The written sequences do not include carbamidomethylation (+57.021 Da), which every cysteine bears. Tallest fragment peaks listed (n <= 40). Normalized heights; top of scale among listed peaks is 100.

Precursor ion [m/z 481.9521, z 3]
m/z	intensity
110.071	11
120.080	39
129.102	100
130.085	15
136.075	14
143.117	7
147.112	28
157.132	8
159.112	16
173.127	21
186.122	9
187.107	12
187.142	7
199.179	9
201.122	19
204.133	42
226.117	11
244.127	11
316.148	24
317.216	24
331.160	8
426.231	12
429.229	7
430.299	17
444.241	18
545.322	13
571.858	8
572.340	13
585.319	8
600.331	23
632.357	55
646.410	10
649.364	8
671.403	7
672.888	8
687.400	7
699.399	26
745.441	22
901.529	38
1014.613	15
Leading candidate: VSDKLGVISN[+0.9840]LLGK (prob. 0.99)
Modifications: deamidation on N10
Chemical formula: C64H114N16O21
Error: +0.0 ppm
Share of listed intensity explained: 81%
Bonds covered: 13 of 13
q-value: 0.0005
Measured neutral mass: 1442.834 Da
Peaks accounted for:
y1: 147.112
y2: 204.133
y3: 317.216
y3^2: 159.112
y4: 430.299
y5: 545.322
y6: 632.357
y7: 745.441
y9: 901.529
y10: 1014.613
y11^2: 571.858
y13^2: 672.888
b2: 187.107
b6: 600.331
b7: 699.399
b13^2: 649.364
y1-H2O: 129.102
y1-NH3: 130.085
y2-H2O: 186.122
a6: 572.340
a7: 671.403
internal IS-CO: 173.127
internal IS: 201.122
internal DK: 244.127
internal ISN[+0.9840]: 316.148
internal SDK: 331.160
internal ISN[+0.9840]L: 429.229
internal SDKL: 444.241

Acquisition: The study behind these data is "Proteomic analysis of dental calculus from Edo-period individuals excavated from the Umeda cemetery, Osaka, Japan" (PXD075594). Calculus (<10 mg) decalcified with EDTA (Tryps-IN protocol); EDTA supernatant and washed pellet fractions digested with trypsin and Lys-C, C18 StageTip cleanup; LC-MS/MS on Orbitrap Q Exactive Plus. Sample conditions: organism: Homo sapiens; material: dental calculus (archaeological). The proteins were cleaved with trypsin. Fragmentation: HCD; instrument: Q Exactive Plus.